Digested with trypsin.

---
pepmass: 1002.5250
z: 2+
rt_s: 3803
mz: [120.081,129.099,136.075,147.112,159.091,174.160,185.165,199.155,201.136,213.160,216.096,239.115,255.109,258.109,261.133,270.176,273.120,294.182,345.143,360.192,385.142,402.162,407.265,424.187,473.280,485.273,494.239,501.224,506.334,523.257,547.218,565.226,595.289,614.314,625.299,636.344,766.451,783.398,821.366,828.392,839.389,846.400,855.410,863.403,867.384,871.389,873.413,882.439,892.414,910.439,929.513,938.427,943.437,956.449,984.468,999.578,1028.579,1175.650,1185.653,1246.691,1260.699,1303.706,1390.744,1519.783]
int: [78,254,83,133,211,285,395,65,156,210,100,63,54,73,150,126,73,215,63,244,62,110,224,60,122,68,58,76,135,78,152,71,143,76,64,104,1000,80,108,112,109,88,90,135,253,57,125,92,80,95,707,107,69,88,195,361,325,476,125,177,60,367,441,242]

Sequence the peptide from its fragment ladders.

Precursor m/z = 1002.5250, charge = 2+, neutral mass = 2003.035 Da.

y-ion ladder, read starting at the C-terminus, from H2O plus a proton (19.018):
y1 147.112: +128.094 = K
y2 294.182: +147.070 = F
y3 407.265: +113.083 = L/I
y4 506.334: +99.069 = V
y6 766.451: +260.117 = a mass that would fit L/I + M(+15.99), or P + Y
y7 929.513: +163.062 = Y
y8 1028.579: +99.066 = V
y9 1175.650: +147.071 = F
y10 1246.691: +71.041 = A
y11 1303.706: +57.015 = G
y12 1390.744: +87.038 = S
y13 1519.783: +129.039 = E
What remains between the final y ion and the whole peptide (MH+)? 484.26 = an open gap

b-ion series, N-terminus onward, starting at 1.007 (a proton):
b2 213.160: +212.153 = a mass that would fit L/I + V
b(n) 485.273: +272.113 = an open gap
b(n) 614.314: +129.041 = E

Partial sequence: {212.153}{272.113}ESGAFVY{260.117}VLFK. Mass does not tell L from I, so L stands for either.

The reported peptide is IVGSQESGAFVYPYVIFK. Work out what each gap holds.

The gap of 212.153 is IV, calculated 212.152.
The gap of 272.113 is GSQ, calculated 272.112.
The gap of 260.117 is PY, calculated 260.116.
Its calculated mass is 2003.040 Da, and the precursor gives 2003.035.

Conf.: 0.99
Peak labels: imm(F) (120.081) | imm(Y) (136.075) | y1 (147.112) | a2 (185.165) | b2 (213.160) | internal SQ (216.096) | internal GSQ-H2O (255.109) | internal QE (258.109) | internal GSQ (273.120) | y2 (294.182) | internal SQE (345.143) | internal VYP (360.192) | internal GSQE (402.162) | y3 (407.265) | internal YPY (424.187) | b5 (485.273) | y4 (506.334) | internal VYPY (523.257) | b6 (614.314) | y6 (766.451) | y7 (929.513) | y8 (1028.579) | y9 (1175.650) | y10 (1246.691) | y11 (1303.706) | y12 (1390.744) | y13 (1519.783)